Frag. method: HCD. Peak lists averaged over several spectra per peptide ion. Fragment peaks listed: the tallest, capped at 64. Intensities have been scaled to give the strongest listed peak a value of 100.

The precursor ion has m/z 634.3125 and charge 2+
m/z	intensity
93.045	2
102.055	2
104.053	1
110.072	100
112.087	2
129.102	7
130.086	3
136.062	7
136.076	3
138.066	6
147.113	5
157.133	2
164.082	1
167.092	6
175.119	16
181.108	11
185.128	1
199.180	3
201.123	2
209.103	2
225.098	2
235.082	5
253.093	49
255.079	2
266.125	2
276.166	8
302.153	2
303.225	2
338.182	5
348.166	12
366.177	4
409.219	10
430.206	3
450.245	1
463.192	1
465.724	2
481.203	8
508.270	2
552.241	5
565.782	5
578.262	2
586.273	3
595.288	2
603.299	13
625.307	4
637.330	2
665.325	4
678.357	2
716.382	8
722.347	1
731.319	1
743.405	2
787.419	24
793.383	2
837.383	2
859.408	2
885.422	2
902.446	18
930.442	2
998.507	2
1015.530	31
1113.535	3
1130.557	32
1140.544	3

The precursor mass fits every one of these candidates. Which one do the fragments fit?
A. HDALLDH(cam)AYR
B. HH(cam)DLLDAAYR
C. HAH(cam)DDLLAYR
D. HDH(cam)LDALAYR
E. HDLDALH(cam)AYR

Choice E, HDLDALH(cam)AYR. Tally of matched b and y ions: 14 for A, 10 for B, 10 for C, 12 for D and 20 for E.

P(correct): 0.99
Ions assigned: immonium H = 110.072, immonium R-17 = 112.087, immonium Y = 136.076, internal-AL-28 = 157.133, y1 = 175.119, internal-AL = 185.128, a2 = 225.098, b2-18 = 235.082, b2 = 253.093, internal-H(cam)A = 266.125, y2 = 338.182, b3-18 = 348.166, b3 = 366.177, y3 = 409.219, b7(2+) = 430.206, internal-ALH(cam)A = 450.245, b4-18 = 463.192, b8(2+) = 465.724, b4 = 481.203, y8(2+) = 508.270, b5 = 552.241, y9(2+) = 565.782, y4-17 = 586.273, y4 = 603.299, prec-18(2+) = 625.307, a6 = 637.330, b6 = 665.325, y5 = 716.382, y6 = 787.419, b7 = 859.408, y7-17 = 885.422, y7 = 902.446, b8 = 930.442, y8-17 = 998.507, y8 = 1015.530, y9-17 = 1113.535, y9 = 1130.557